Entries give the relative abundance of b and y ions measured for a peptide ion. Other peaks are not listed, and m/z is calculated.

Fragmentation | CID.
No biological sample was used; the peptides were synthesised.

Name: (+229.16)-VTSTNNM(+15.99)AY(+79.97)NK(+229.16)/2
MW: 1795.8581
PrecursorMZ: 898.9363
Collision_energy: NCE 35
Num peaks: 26
329.239 72 b1+
376.276 75 y1+
430.286 68 b2+
476.214 1 y5++
490.319 58 y2+
517.318 50 b3+
533.236 1 y6++
590.257 9 y7++
618.366 36 b4+
640.781 6 y8++
684.297 7 y9++
732.409 80 b5+
733.348 63 y3+
734.821 37 y10++
804.385 84 y4+
846.452 100 b6+
951.421 34 y5+
993.487 33 b7+
1064.524 26 b8+
1065.464 51 y6+
1179.507 39 y7+
1280.554 35 y8+
1307.554 29 b9+
1367.586 35 y9+
1421.597 36 b10+
1468.634 62 y10+

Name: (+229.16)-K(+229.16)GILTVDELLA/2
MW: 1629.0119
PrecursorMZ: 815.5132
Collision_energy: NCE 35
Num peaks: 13
486.336 2 b5++
535.871 3 b6++
593.384 40 b7++
644.450 2 b2+
657.905 54 b8++
659.361 2 y6+
714.447 100 b9++
757.534 6 b3+
770.989 67 b10++
870.618 2 b4+
971.665 1 b5+
1070.734 1 b6+
1314.803 1 b8+

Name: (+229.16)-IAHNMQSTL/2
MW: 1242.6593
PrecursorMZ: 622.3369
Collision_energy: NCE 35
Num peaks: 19
233.150 1 y2+
333.200 24 b4++
343.254 2 b1+
398.720 13 b5++
414.291 5 b2+
415.695 1 y7++
448.240 12 y4+
462.750 100 b6++
506.266 19 b7++
551.350 14 b3+
556.790 15 b8++
579.281 2 y5+
665.393 10 b4+
693.324 1 y6+
796.434 23 b5+
830.383 2 y7+
901.420 1 y8+
924.492 8 b6+
1011.524 1 b7+

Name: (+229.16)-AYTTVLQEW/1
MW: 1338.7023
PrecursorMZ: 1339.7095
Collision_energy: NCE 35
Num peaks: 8
464.271 9 b2+
565.318 13 b3+
666.366 33 b4+
765.434 65 b5+
878.518 68 b6+
1006.577 72 b7+
1039.510 2 y8+
1135.620 100 b8+

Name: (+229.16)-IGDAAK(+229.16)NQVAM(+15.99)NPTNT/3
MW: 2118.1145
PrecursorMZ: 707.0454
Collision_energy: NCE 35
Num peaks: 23
343.254 2 b1+
432.209 9 y4+
507.821 12 b6++
515.303 4 b3+
546.252 6 y5+
564.843 6 b7++
586.340 2 b4+
628.872 22 b8++
657.377 9 b5+
678.406 74 b9++
693.287 5 y6+
713.925 15 b10++
731.880 1 y11++
764.324 10 y7+
767.398 1 y12++
787.442 46 b11++
844.464 100 b12++
863.393 3 y8+
888.941 2 y15++
943.514 45 b14++
1000.535 2 b15++
1105.494 1 y10+
1256.736 2 b8+

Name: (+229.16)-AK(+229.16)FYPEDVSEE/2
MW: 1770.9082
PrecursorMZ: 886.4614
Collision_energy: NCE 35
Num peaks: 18
301.207 2 b1+
533.328 1 b5++
597.850 6 b6++
655.363 100 b7++
658.465 5 b2+
704.897 32 b8++
707.273 3 y6+
736.361 2 y10++
748.414 20 b9++
804.326 23 y7+
805.534 14 b3+
812.935 31 b10++
967.389 3 y8+
968.597 19 b4+
1194.692 2 b6+
1309.719 2 b7+
1408.788 2 b8+
1471.715 1 y10+

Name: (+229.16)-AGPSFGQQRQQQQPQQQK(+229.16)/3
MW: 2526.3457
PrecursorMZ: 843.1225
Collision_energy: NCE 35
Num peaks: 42
301.207 11 b1+
358.229 11 b2+
376.276 22 y1+
429.256 8 y5++
493.285 1 y6++
504.334 16 y2+
542.314 10 b4+
579.815 8 b9++
632.393 20 y3+
643.844 7 b10++
685.373 2 y9++
689.382 14 b5+
707.873 11 b11++
746.403 9 b6+
760.451 7 y4+
763.423 16 y10++
771.902 45 b12++
827.453 9 y11++
835.932 8 b13++
857.504 100 y5+
874.462 16 b7+
884.458 5 b14++
891.482 5 y12++
919.993 24 y13++
948.487 22 b15++
985.563 13 y6+
993.527 13 y14++
1002.521 13 b8+
1012.517 25 b16++
1037.043 5 y15++
1076.546 37 b17++
1085.569 63 y16++
1114.080 95 y17++
1158.622 3 b9+
1241.680 4 y8+
1286.680 3 b10+
1369.739 5 y9+
1414.739 3 b11+
1525.840 2 y10+
1542.797 4 b12+
1653.898 4 y11+
1670.856 12 b13+

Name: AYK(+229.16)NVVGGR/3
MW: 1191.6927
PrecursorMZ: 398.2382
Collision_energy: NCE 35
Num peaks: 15
175.119 4 y1+
235.108 4 b2+
289.162 17 y3+
296.686 5 b3++
301.174 2 y6++
353.708 12 b4++
388.230 100 y4+
403.242 21 b5++
452.776 10 b6++
479.803 22 y7++
487.299 5 y5+
509.798 4 b8++
592.366 10 b3+
601.342 4 y6+
706.409 1 b4+